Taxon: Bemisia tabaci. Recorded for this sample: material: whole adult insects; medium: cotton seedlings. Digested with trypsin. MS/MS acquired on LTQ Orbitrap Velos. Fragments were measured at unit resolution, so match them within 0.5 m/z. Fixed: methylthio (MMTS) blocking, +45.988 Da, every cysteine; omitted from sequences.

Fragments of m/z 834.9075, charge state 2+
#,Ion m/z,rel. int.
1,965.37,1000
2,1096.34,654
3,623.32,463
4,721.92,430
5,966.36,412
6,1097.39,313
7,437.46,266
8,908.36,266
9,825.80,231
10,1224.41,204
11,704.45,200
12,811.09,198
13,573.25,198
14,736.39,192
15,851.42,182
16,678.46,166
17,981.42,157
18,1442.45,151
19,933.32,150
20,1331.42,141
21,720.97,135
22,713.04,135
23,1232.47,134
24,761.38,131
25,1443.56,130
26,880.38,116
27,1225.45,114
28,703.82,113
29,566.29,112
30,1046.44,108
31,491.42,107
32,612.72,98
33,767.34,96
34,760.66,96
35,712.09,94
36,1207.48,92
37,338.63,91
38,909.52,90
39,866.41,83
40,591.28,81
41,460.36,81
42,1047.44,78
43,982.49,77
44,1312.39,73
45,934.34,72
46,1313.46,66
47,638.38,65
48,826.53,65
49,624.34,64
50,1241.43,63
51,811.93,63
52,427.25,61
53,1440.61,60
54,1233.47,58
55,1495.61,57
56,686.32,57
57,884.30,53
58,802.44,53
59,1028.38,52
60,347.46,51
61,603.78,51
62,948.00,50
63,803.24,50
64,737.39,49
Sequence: LISMQMGGDLGEVYR
Estimated probability: 0.99
Modifications: none
Molecular formula: C71H117N19O23S2
Calculated mass: 1667.8011 Da
Mass error: -0.4 ppm
Intensity explained: 72%
Neutral mass: 1667.800 Da
Identified fragments:
| m/z | ion |
|---|---|
| 965.37 | y(9) |
| 1096.34 | y(10) |
| 623.32 | y(5) |
| 721.92 | y(13)^2+ |
| 966.36 | y(9) iso1 |
| 1097.39 | y(10) iso1 |
| 908.36 | y(8) |
| 825.80 | parent-H2O^2+ |
| 1224.41 | y(11) |
| 704.45 | b(6) |
| 573.25 | b(5) |
| 736.39 | y(6) |
| 851.42 | y(7) |
| 678.46 | y(12)^2+ |
| 1442.45 | y(13) |
| 933.32 | b(9) |
| 1331.42 | b(13) |
| 1232.47 | b(12) |
| 761.38 | b(7) |
| 1443.56 | y(13) iso1 |
| 1225.45 | y(11) iso1 |
| 566.29 | y(4) |
| 1046.44 | b(10) |
| 612.72 | y(11)^2+ |
| 1207.48 | y(11)-NH3 |
| 909.52 | y(8) iso1 |
| 1047.44 | b(10) iso1 |
| 934.34 | b(9) iso1 |
| 624.34 | y(5) iso1 |
| 427.25 | b(4)-H2O |
| 1233.47 | b(12) iso1 |
| 686.32 | b(6)-H2O |
| 1028.38 | b(10)-H2O |
| 603.78 | y(11)-H2O^2+ |
| 737.39 | y(6) iso1 |